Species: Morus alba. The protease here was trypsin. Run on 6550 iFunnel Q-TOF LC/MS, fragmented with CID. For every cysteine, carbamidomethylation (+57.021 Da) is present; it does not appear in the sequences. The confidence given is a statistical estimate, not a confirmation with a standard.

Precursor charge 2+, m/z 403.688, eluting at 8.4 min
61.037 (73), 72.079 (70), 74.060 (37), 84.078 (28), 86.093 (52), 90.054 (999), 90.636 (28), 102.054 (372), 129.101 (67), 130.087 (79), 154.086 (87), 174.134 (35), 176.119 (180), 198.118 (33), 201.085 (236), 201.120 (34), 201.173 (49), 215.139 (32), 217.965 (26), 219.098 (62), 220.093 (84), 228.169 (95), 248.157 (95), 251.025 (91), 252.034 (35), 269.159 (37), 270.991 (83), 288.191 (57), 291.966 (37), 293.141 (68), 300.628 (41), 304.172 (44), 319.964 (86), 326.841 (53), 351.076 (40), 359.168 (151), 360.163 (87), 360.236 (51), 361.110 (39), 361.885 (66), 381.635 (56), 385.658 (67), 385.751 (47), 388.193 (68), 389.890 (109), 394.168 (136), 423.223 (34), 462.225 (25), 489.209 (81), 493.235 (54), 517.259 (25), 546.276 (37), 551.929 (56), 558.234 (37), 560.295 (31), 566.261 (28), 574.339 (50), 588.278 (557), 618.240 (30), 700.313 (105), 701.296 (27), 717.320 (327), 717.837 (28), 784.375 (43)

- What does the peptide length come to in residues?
  7 amino acid residues.

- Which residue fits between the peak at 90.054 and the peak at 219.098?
  Observed difference: 129.044. Matching residue: glutamate (E). Residue mass: 129.043.

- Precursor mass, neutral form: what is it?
  The m/z less the proton mass (1.00728), all multiplied by 2, is 805.361 Da.

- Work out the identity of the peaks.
  90.054 y1 +A | 219.098 y2 +E | 360.163 b3 +KCA | 489.209 b4 +E | 588.278 b5 +V | 717.320 b6 +E | 359.168 b6(2+) | 201.085 y2-18 | 72.079 immonium V | 102.054 immonium E

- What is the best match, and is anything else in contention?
    KCAEVEA (0.85)
  another sequence or form (0.15)

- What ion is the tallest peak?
  Ion y1 is the peak at m/z 90.054: the last residue (A), charge 1+.

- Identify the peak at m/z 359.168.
  At m/z 359.168: b6(2+), corresponding to the first 6 residues (KCAEVE), charge 2+.